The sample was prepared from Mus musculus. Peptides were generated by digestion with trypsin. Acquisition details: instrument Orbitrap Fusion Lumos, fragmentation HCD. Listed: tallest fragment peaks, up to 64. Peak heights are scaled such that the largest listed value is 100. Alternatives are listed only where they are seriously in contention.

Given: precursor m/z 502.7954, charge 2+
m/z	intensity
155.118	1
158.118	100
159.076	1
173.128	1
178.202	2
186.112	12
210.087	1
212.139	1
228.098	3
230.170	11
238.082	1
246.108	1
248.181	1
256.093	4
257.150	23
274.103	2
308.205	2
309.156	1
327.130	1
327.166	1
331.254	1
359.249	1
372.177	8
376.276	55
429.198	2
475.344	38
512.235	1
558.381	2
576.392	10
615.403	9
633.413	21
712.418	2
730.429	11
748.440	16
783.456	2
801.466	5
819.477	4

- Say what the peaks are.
  376.28 is y1, 475.34 is y2, 576.39 is y3, 429.20 is b4, 359.25 is y1-NH3, 558.38 is y3-H2O, 512.24 is b5-H2O, 159.08 is a2, 372.18 is int. EIE, 230.17 is intact tag

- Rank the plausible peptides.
    GEIETVK[+229.1629] | probable